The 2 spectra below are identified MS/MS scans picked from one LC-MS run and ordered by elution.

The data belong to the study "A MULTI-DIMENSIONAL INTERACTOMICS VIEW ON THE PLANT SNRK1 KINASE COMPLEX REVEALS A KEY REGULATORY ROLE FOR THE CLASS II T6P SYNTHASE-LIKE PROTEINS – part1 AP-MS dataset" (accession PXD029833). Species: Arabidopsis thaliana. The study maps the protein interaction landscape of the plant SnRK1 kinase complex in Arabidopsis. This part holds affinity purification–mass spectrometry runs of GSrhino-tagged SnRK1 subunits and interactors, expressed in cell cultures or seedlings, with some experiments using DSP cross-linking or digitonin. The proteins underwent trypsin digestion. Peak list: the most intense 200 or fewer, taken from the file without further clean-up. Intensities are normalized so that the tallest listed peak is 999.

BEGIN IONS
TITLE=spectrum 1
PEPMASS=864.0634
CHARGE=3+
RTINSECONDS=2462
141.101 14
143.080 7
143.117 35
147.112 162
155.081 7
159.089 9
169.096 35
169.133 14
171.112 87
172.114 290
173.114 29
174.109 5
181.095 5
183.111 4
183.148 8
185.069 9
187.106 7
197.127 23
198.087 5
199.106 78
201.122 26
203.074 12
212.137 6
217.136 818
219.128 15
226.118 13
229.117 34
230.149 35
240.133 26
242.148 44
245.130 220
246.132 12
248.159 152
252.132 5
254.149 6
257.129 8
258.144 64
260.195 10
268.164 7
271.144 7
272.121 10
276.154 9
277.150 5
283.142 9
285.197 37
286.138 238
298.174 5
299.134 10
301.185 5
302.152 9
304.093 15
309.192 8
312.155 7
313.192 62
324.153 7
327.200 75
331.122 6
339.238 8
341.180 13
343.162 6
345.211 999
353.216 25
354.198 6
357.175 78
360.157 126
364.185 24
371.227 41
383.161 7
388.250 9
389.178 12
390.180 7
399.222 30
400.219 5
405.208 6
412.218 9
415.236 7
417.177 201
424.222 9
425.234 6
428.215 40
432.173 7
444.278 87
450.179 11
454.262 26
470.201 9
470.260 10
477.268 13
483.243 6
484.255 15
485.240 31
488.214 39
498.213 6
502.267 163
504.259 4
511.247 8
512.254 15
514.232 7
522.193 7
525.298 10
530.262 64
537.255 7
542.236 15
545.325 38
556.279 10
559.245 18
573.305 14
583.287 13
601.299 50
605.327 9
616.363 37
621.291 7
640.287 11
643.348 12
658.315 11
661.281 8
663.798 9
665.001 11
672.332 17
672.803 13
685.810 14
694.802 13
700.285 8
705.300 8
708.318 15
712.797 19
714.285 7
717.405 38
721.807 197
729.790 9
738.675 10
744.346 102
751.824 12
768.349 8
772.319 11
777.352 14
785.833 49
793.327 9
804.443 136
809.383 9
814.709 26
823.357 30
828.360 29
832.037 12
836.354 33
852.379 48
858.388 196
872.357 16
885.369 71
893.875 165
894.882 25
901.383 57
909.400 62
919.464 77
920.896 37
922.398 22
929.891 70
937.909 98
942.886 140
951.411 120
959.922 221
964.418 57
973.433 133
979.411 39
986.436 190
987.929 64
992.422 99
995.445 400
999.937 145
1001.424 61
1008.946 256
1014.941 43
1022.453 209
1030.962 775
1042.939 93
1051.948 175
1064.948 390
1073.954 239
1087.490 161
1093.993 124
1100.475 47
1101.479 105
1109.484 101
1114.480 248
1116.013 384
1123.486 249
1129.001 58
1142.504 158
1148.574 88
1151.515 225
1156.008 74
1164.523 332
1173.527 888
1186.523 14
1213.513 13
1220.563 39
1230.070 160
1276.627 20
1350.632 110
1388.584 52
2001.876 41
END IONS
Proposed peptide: MLDGLAATNTTISDQTDSTATVPTK + a calcium ion in place of two protons (+37.947 Da) (site open) (high, 90%)
Fragment annotation: 345.211 y3 | 1173.527 y23++ | 217.136 a2 | 1030.962 y20++ | 995.445 y19++ | 1116.013 y22++ | 1164.523 y23-H2O++ | 286.138 internal LDG | 959.922 y18++ | 245.130 b2 | 1022.453 y20-NH3++ | 417.177 b4 | 858.388 prec-NH3+++ | 986.436 y19-H2O++ | 502.267 a5 | 147.112 y1 | 1230.070 y24++ | 248.159 y2 | 804.443 y8 | 360.157 b3 | 951.411 y18-NH3++ | 744.346 y22+++ | 1148.574 y11 | 171.112 internal GL | 444.278 y4 | 199.106 internal PT | 357.175 internal DGLA | 919.464 y9 | 327.200 y3-H2O | 530.262 b5 | 909.400 y17++ | 1388.584 y13 | 601.299 b6 | 852.379 y16++ | 242.148 internal GLA | 545.325 y5 | 717.405 y7 | 616.363 y6 | 230.149 y2-H2O | 143.117 internal GL-CO | 229.117 internal LD | 399.222 internal LDGL | 201.122 internal IS | 197.127 internal VP | 672.332 b7 | 512.254 b5-H2O | 573.305 a6 | 169.133 internal VP-CO | 583.287 b6-H2O | 246.132 b2 M+1 | 432.173 internal QTDS | 143.080 internal AA | 298.174 internal TVP | 181.095 internal PT-H2O | 183.111 internal IS-H2O

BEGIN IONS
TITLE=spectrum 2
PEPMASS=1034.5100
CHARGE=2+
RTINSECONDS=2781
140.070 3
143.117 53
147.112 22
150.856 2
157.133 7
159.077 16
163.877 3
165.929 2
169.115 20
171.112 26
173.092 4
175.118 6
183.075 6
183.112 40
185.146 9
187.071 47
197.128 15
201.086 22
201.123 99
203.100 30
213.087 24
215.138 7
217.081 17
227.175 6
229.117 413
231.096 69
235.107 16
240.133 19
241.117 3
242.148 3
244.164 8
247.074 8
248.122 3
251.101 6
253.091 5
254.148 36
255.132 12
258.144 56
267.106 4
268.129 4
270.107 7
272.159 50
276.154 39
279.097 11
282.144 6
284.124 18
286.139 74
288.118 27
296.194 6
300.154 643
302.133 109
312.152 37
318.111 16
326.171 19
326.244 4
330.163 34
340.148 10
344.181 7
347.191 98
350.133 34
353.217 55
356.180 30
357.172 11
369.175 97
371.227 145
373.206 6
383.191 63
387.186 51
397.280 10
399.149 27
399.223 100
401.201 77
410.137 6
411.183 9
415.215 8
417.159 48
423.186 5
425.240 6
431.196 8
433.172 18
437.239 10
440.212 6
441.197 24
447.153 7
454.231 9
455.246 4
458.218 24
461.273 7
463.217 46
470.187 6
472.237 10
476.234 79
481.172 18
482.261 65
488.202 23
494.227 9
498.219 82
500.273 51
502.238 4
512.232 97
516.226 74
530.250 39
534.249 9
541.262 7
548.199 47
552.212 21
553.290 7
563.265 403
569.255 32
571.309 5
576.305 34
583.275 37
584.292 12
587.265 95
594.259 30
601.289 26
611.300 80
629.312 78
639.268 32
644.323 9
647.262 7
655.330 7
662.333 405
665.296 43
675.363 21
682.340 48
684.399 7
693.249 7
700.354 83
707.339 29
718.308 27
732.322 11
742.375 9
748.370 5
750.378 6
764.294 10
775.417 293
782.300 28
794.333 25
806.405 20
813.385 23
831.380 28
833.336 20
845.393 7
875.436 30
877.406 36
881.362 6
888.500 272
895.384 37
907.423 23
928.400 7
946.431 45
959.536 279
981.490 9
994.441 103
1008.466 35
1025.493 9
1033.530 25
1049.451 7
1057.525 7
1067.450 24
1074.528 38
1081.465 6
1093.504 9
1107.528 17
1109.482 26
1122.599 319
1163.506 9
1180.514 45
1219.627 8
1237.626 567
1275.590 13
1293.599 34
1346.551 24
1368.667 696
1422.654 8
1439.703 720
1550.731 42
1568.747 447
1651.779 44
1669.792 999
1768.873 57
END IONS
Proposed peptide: IDAVTEAMDYALIVSEAEK (very high, 99%)
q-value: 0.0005
Fragment annotation: 1669.792 y15 | 1439.703 y13 | 1368.667 y12 | 300.154 b3 | 1237.626 y11 | 1568.747 y14 | 229.117 b2 | 662.333 y6 | 563.265 y5 | 1122.599 y10 | 775.417 y7 | 959.536 y9 | 888.500 y8 | 371.227 a4 | 302.133 internal TEA | 399.223 b4 | 201.123 a2 | 347.191 y3 | 700.354 b7 | 611.300 b6-H2O | 476.234 y4 | 629.312 b6 | 401.201 internal AVTE | 286.139 internal DAV | 231.096 internal TE | 482.261 b5-H2O | 1768.873 y16 | 258.144 y2-H2O | 143.117 internal AV-CO | 387.186 internal DAVT | 500.273 b5 | 272.159 a3 | 417.159 internal SEAE | 682.340 b7-H2O | 187.071 internal DA | 463.217 internal DYAL | 1180.514 b11 | 1651.779 y15-H2O | 1550.731 y14-H2O | 276.154 y2 | 1293.599 b12 | 350.133 internal DYA | 330.163 y3-NH3 | 203.100 internal TE-CO | 288.118 internal SEA | 1109.482 b10 | 171.112 internal AV | 458.218 y4-H2O | 213.087 internal TE-H2O | 813.385 b8-H2O | 147.112 y1 | 201.086 internal EA | 284.124 internal TEA-H2O | 481.172 internal AMDY | 433.172 internal TEAM | 217.081 internal SE | 318.111 internal AMD | 235.107 internal YA | 159.077 internal DA-CO | 1275.590 b12-H2O | 279.097 internal DY | 397.280 internal ALIV | 644.323 y6-H2O | 1219.627 y11-H2O | 247.074 internal MD | 447.153 internal EAMD | 270.107 internal SEA-H2O | 928.400 b9-H2O | 461.273 internal YALI | 553.290 y10-NH3++ | 410.137 internal MDY | 282.144 b3-H2O | 251.101 internal DY-CO | 227.175 internal LI | 183.075 internal EA-H2O | 326.244 internal LIV | 173.092 internal EA-CO